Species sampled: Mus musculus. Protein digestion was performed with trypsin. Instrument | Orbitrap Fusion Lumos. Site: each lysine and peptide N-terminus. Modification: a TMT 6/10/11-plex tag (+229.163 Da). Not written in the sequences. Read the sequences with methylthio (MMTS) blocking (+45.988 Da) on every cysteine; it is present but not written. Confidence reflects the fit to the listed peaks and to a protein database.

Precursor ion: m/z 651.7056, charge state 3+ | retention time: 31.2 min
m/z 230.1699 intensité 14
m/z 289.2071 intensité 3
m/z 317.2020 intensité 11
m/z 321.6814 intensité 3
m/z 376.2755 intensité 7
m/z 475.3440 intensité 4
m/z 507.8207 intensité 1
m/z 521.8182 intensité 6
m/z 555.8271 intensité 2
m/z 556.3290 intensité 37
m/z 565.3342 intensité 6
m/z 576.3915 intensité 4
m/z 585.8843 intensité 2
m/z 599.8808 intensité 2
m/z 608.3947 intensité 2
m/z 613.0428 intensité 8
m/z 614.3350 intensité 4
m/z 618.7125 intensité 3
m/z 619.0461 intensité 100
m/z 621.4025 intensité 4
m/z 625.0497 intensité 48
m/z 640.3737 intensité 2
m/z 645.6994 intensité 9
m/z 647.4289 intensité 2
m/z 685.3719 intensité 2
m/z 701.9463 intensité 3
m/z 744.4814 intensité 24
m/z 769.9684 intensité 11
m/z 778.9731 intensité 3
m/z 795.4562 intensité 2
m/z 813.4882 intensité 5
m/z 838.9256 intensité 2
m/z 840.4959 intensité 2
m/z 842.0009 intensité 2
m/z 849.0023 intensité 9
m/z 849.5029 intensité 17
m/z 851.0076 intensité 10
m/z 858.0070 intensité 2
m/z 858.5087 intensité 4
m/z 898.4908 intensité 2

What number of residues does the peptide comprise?
The peptide has 12 residues.

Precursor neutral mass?
It comes to 1952.095 Da, via (m/z − 1.00728) × 3.

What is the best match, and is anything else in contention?
SPAEAKS[+79.9663]PATVK, near certain

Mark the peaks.
whole tag = 230.1699; a1+ = 289.2071; b1+ = 317.2020; y1+ = 376.2755; y2+ = 475.3440; b6++ = 521.8182; b7-H3PO4++ = 556.3290; y3+ = 576.3915; y7-H3PO4++ = 585.8843; b4+ = 614.3350; prec-H3PO4+++ = 619.0461; y8-H3PO4++ = 621.4025; b9-H3PO4++ = 640.3737; prec-H2O+++ = 645.6994; y4+ = 647.4289; b5+ = 685.3719; y5+ = 744.4814; y11-H3PO4++ = 769.9684